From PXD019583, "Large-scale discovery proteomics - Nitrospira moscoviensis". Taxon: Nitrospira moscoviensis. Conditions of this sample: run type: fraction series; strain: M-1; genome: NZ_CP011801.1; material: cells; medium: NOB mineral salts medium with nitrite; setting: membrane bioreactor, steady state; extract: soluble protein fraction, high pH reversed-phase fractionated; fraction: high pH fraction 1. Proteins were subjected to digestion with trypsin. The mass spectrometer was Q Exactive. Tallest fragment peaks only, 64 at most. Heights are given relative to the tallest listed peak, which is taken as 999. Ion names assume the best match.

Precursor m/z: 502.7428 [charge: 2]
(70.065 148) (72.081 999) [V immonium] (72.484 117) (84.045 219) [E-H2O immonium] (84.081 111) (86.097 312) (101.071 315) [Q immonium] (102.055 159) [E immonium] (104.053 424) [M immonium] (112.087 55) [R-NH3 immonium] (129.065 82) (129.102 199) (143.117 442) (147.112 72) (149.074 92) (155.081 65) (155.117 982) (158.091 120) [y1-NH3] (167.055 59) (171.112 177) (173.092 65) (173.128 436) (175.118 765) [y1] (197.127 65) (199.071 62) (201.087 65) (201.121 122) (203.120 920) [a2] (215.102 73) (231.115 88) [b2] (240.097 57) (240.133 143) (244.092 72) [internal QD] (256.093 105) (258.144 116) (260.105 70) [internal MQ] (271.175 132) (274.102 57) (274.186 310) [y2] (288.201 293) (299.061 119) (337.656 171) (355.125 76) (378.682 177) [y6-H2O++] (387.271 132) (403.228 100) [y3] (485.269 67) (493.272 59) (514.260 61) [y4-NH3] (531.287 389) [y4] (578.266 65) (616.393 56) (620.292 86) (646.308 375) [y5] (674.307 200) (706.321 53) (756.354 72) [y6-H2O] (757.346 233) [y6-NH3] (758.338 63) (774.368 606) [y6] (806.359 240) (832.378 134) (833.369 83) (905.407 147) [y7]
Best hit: VMQDQEVR
Certainty: 99%
Precursor error: -4.6 ppm | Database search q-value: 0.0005 | Protein: Acetoacetate metabolism regulatory protein AtoC (atoC, A0A0K2G9H9) | Protein positions: 259-266 | Organism: Nitrospira moscoviensis | Neutral mass: 1003.471 Da | Order not shown by the fragments: none